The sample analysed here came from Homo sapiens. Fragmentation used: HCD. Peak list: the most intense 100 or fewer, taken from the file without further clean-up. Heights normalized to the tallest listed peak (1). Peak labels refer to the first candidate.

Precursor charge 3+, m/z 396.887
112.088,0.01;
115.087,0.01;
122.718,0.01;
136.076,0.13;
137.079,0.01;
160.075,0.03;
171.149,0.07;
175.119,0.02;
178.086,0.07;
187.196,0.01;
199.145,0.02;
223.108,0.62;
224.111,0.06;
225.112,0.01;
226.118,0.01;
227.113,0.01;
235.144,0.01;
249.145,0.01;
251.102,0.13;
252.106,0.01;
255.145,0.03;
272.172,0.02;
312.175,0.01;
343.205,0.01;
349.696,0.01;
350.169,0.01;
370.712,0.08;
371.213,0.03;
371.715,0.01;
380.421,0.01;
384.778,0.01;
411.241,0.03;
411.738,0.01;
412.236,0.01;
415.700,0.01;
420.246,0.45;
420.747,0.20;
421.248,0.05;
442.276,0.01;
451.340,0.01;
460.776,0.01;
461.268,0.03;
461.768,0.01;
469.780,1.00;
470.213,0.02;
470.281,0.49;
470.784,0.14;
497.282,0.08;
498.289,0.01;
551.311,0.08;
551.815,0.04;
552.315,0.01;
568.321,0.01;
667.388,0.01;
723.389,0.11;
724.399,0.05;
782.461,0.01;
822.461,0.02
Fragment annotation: y1 (175.119); y2 (272.172); y4 (497.282); y4++ (249.145); y6++ (370.712); y7++ (420.246); y8++ (469.780); y9++ (551.311); b2 (251.102); b3 (350.169); y2-NH3 (255.145); y6-NH3 (723.389); y7-NH3 (822.461); y7-H2O++ (411.241); y8-H2O++ (460.776); y8-NH3++ (461.268); a2 (223.108); int VV-CO (171.149); int VV (199.145); int PQ (226.118); int VVSR (442.276); R-NH3 immonium (112.088); Y immonium (136.076); Y immonium 13C (137.079); a2 13C (224.111); a2 13C2 (225.112); b2 13C (252.106); y6++ 13C (371.213); y6++ 13C2 (371.715); y7++ 13C (420.747); y7++ 13C2 (421.248); y8-NH3++ 13C (461.768); y8++ 13C (470.281); y8++ 13C2 (470.784); y4 13C (498.289); y9++ 13C (551.815); y9++ 13C2 (552.315)
Peptide matches:
* SYVVSRPQPR: very strong, 99%
Elemental formula: C52H85N17O15; Theoretical neutral mass: 1187.6411 Da; Bonds covered: 7 of 9; Protein match: FAS-associated factor 2 (FAF2, Q96CS3); Residues: 80-89; Measured neutral mass: 1187.639 Da; Stretches of unproven order: S5-R6, P7-Q8